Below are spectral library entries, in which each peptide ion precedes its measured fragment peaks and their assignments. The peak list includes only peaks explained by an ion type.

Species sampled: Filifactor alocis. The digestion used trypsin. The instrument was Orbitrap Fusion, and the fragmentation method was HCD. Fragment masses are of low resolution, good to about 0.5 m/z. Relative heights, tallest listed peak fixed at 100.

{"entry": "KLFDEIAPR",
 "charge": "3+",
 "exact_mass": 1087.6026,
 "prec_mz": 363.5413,
 "peak_mz": [634.21, 633.38, 504.29, 458.21, 457.32, 456.21, 389.23, 361.31, 343.11, 272.09, 255.13, 242.10, 214.14, 195.11, 175.08, 158.06, 157.11],
 "I": [6, 22, 18, 18, 6, 24, 13, 5, 100, 67, 17, 6, 6, 10, 70, 7, 7],
 "assignment": ["b5+i", "b5", "b4", "b8^2", "y4+i", "y4", "b3", "a3", "y3", "y2", "y2-NH3", "b2", "a2", "b3^2", "y1", "y1-NH3", "y1-H2O"]}
Match probability: 99%

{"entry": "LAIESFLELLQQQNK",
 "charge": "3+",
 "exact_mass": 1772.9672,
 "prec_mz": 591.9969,
 "peak_mz": [1113.44, 1016.52, 1001.43, 1000.50, 983.43, 904.37, 903.34, 872.35, 871.44, 854.42, 774.39, 759.38, 758.36, 662.32, 661.28, 646.22, 645.24, 643.25, 629.18, 628.27, 517.27, 514.21, 499.24, 389.22, 371.13, 261.05, 243.02, 185.06, 157.07],
 "I": [14, 13, 25, 31, 13, 20, 51, 20, 62, 16, 24, 30, 100, 14, 35, 26, 100, 38, 19, 62, 42, 17, 18, 25, 19, 29, 42, 41, 39],
 "assignment": ["y9", "b9", "y8+i", "y8", "y8-NH3", "b8+i", "b8", "y7+i", "y7", "y7-NH3", "b7", "y6+i", "y6", "b6+i", "b6", "y5+i", "y5", "b6-H2O", "y5-NH3+i", "y5-NH3", "y4", "b5", "y4-H2O", "y3", "y3-H2O", "y2", "y2-H2O", "b2", "a2"]}
Match probability: 99%

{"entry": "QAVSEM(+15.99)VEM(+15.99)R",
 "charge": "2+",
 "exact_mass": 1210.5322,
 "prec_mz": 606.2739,
 "peak_mz": [913.30, 826.48, 597.36, 550.21, 533.22, 451.05, 299.21, 200.02, 182.10, 175.10],
 "I": [52, 19, 100, 55, 38, 20, 18, 25, 30, 34],
 "assignment": ["y7", "y6", "precursor-H2O^2", "y4", "y4-NH3 or y9-H2O^2", "y3", "b3", "b2", "b2-H2O", "y1"]}
Match probability: 99%